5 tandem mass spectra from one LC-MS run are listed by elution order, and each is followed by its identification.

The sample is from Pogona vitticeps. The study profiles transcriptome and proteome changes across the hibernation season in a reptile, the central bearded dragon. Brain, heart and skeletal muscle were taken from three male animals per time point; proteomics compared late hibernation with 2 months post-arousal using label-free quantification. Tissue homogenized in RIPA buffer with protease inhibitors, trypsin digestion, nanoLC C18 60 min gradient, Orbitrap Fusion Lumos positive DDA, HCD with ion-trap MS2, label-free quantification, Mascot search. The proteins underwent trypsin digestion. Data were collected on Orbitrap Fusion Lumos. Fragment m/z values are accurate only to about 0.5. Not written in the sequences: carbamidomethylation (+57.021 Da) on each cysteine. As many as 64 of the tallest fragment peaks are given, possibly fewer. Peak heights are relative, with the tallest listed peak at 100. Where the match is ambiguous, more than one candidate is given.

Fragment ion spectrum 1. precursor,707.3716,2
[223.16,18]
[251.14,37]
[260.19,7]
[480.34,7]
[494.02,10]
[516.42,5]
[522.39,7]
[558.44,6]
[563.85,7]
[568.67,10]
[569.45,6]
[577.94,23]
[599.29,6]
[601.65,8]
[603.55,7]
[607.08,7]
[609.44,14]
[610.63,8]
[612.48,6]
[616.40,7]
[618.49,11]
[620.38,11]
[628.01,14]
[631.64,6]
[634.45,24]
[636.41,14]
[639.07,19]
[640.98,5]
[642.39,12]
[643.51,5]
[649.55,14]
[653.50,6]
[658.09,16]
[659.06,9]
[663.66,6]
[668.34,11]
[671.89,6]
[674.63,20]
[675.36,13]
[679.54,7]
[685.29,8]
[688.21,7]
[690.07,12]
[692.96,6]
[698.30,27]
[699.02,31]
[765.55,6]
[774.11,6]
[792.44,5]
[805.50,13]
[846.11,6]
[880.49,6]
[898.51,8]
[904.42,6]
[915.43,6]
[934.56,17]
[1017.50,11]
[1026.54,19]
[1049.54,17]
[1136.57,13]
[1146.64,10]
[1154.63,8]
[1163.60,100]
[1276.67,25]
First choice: HLNDETTSKQIK
ID confidence: 0.99
Modifications: none; Elemental formula: C59H100N18O22; Error: +1.9 ppm; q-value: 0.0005; Protein's organism: Pogona vitticeps
Assigned peaks: 223.16 is a(2)+; 251.14 is b(2)+; 260.19 is y(2)+; 480.34 is b(4)+; 516.42 is y(4)+; 577.94 is b(10)++; 603.55 is y(5)+; 609.44 is b(5)+; 634.45 is b(11)++; 639.07 is y(11)++; 698.30 is precursor-H2O++; 805.50 is y(7)+; 880.49 is b(8)-H2O+; 898.51 is b(8)+; 934.56 is y(8)+; 1026.54 is b(9)+; 1049.54 is y(9)+; 1136.57 is b(10)-H2O+; 1146.64 is y(10)-NH3+; 1154.63 is b(10)+; 1163.60 is y(10)+; 1276.67 is y(11)+

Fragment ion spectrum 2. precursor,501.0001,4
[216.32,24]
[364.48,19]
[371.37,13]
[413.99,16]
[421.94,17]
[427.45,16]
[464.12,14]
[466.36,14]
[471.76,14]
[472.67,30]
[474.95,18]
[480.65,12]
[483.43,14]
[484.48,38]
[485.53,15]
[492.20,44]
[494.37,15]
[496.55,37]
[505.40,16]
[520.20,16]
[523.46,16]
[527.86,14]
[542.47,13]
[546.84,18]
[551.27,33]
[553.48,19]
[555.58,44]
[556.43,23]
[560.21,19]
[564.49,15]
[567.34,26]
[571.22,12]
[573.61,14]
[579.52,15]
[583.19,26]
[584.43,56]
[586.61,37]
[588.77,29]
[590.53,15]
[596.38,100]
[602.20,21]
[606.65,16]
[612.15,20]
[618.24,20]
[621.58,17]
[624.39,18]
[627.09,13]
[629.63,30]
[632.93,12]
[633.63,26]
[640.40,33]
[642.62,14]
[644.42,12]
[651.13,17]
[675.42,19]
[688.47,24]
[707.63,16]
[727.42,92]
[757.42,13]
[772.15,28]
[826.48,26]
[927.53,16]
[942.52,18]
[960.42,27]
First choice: SQSWSRSAPSTVSSSYKR
ID confidence: 0.99
Modifications: none; Elemental formula: C84H133N27O30; Error: +0.1 ppm; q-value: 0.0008; Protein's organism: Pogona vitticeps
Assigned peaks: 216.32 is b(2)+; 364.48 is y(6)++; 413.99 is y(7)++; 466.36 is y(3)+; 494.37 is b(9)++; 496.55 is precursor-H2O++++; 553.48 is y(4)+; 596.38 is y(16)+++; 640.40 is y(5)+; 727.42 is y(6)+; 826.48 is y(7)+; 927.53 is y(8)+

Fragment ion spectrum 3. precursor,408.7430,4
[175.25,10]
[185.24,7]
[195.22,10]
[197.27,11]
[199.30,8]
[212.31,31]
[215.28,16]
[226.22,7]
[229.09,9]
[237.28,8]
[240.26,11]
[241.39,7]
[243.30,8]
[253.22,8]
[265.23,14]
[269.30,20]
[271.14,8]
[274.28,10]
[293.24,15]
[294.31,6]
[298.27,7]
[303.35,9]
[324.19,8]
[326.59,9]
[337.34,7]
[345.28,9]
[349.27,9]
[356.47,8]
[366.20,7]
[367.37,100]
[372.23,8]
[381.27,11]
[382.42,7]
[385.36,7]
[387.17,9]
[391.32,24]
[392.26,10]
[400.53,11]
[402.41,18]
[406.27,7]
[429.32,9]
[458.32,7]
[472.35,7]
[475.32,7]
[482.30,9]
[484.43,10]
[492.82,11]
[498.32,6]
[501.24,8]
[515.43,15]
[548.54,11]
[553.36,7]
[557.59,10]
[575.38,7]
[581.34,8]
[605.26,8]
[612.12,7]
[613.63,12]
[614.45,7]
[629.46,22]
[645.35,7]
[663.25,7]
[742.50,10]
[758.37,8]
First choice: YELLEKNINIVRK
ID confidence: 0.98
Modifications: none; Elemental formula: C74H126N20O21; Error: +1.4 ppm; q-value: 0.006; Protein's organism: Pogona vitticeps
Assigned peaks: 265.23 is a(2)+; 293.24 is b(2)+; 303.35 is y(2)+; 402.41 is y(3)+; 406.27 is b(3)+; 492.82 is y(8)++; 515.43 is y(4)+; 557.59 is y(9)++; 629.46 is y(5)+; 742.50 is y(6)+

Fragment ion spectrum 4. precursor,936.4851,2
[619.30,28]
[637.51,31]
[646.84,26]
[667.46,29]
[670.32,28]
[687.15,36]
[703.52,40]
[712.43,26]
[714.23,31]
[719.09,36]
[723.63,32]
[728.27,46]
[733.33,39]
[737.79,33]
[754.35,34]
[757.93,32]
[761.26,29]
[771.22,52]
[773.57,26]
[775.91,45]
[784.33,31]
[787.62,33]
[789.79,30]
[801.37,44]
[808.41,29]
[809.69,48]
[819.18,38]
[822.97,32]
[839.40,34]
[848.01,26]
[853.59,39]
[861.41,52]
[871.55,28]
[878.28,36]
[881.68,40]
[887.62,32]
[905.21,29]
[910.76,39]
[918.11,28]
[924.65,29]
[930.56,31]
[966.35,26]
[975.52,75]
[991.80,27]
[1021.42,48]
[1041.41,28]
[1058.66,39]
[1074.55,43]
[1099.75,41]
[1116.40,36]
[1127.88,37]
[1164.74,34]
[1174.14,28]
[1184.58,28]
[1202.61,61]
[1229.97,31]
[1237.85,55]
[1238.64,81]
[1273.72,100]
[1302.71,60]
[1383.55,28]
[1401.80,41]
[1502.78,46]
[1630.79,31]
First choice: LQQTQAQVNEVVDIMR
ID confidence: 0.99
Modifications: none; Elemental formula: C78H134N24O27S; Error: -0.8 ppm; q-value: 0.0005; Protein's organism: Pogona vitticeps
Assigned peaks: 637.51 is y(11)++; 670.32 is b(6)+; 861.41 is y(7)+; 975.52 is y(8)+; 1074.55 is y(9)+; 1184.58 is y(10)-H2O+; 1202.61 is y(10)+; 1273.72 is y(11)+; 1401.80 is y(12)+; 1502.78 is y(13)+; 1630.79 is y(14)+

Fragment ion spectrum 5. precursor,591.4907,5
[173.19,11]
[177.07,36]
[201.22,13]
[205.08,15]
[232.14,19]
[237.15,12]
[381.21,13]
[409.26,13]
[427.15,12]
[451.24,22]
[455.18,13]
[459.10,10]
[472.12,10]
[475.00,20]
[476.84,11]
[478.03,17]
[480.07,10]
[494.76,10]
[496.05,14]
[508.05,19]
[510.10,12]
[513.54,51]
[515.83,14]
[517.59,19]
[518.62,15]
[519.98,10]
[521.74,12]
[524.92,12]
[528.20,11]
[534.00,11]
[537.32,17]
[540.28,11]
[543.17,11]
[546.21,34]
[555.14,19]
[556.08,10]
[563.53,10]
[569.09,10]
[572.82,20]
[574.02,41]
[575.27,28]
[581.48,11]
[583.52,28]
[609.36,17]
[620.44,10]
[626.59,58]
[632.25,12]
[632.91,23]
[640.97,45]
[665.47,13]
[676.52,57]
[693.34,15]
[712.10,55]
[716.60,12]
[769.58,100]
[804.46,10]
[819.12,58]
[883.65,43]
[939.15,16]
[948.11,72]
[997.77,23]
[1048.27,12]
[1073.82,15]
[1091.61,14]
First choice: GFGFVTYSTVEEVDAAMNARPHKVDGR
ID confidence: 0.99
Modifications: none; Elemental formula: C129H197N37O41S; Error: -0.6 ppm; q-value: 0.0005; Protein's organism: Pogona vitticeps
Assigned peaks: 177.07 is a(2)+; 205.08 is b(2)+; 232.14 is y(2)+; 409.26 is b(4)+; 475.00 is y(13)+++; 508.05 is b(5)+; 513.54 is y(14)+++; 546.21 is y(15)+++; 574.02 is y(5)+; 575.27 is y(10)++; 609.36 is b(6)+; 640.97 is y(11)++; 665.47 is y(18)+++; 676.52 is y(12)++; 712.10 is y(13)++; 769.58 is y(14)++; 819.12 is y(15)++; 883.65 is y(16)++; 948.11 is y(17)++; 997.77 is y(18)++; 1048.27 is y(19)++; 1073.82 is b(20)++; 1091.61 is y(20)++